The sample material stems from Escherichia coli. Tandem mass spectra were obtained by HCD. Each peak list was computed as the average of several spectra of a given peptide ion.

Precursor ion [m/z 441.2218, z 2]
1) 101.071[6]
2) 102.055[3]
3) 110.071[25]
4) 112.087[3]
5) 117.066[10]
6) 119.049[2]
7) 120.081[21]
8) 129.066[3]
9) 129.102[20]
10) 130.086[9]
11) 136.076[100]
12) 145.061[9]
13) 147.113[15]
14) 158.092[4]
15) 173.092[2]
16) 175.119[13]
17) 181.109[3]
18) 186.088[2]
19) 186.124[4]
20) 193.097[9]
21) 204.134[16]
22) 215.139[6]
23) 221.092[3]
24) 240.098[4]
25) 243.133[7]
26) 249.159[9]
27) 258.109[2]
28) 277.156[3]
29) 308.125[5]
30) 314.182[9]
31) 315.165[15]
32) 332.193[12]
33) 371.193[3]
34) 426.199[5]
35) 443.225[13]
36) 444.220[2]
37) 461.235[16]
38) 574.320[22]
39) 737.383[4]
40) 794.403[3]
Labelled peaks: 101.07 = imm(Q), 102.06 = imm(E), 117.07 = a_2, 129.10 = y_1-H2O, 130.09 = y_1-NH3, 136.08 = imm(Y), 145.06 = b_2, 147.11 = y_1, 158.09 = internal QG-CO, 186.09 = internal QG, 186.12 = y_2-H2O, 193.10 = internal GY-CO, 204.13 = y_2, 215.14 = internal LE-CO, 221.09 = internal GY, 240.10 = internal EQ-H2O, 243.13 = internal LE, 249.16 = internal YL-CO, 258.11 = internal EQ, 277.16 = internal YL, 308.13 = b_3, 314.18 = y_3-H2O, 315.17 = y_3-NH3, 332.19 = y_3, 371.19 = internal LEQ, 443.23 = y_4-H2O, 461.24 = y_4, 574.32 = y_5, 737.38 = y_6, 794.40 = y_7
First choice: SGYLEQGK (0.99)
Modified residues: none
Matched intensity: 81%